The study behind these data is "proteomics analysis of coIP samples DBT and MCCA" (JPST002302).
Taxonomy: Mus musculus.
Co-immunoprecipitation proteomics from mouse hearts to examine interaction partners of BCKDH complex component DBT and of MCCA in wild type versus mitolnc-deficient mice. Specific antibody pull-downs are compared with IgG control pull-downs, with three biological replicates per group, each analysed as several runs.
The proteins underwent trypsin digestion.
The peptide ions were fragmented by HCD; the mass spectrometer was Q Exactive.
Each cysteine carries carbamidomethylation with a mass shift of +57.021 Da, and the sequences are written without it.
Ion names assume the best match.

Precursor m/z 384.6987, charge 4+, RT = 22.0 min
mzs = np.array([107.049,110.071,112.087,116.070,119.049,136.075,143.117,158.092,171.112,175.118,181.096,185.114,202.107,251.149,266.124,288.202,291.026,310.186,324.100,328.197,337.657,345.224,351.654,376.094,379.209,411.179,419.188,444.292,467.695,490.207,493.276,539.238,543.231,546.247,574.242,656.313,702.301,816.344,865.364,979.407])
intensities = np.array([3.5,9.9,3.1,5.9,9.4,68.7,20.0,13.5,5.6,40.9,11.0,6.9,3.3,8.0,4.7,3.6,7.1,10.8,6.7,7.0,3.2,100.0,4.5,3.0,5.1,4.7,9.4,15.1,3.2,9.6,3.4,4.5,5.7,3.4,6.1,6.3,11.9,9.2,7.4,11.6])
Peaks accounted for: 110.07 [immonium H] | 112.09 [immonium R-NH3] | 136.08 [immonium Y] | 143.12 [int. GL-CO] | 158.09 [y1-NH3+] | 171.11 [int. GL] | 175.12 [y1+] | 251.15 [int. LH] | 266.12 [int. HQ] | 288.20 [y2+] | 324.10 [b2+] | 328.20 [y3-NH3+] | 345.22 [y3+] | 351.65 [b5++] | 379.21 [int. LHQ] | 411.18 [int. CLH] | 444.29 [y4+] | 490.21 [b7++] | 539.24 [int. CLHQ] | 543.23 [int. HQYN] | 546.25 [a4+] | 574.24 [b4+] | 702.30 [b5+] | 865.36 [b6+] | 979.41 [b7+]
Interpretation: YCLHQYNIVGLR
Match probability: 99%
Elemental formula: C69H106N20O18S
Theoretical neutral mass: 1534.7715 Da
Backbone bonds with an ion: 9 of 11
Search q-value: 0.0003
Source protein: Methylcrotonoyl-CoA carboxylase subunit alpha, mitochondrial (Mccc1, Q99MR8)
Taxon: Mus musculus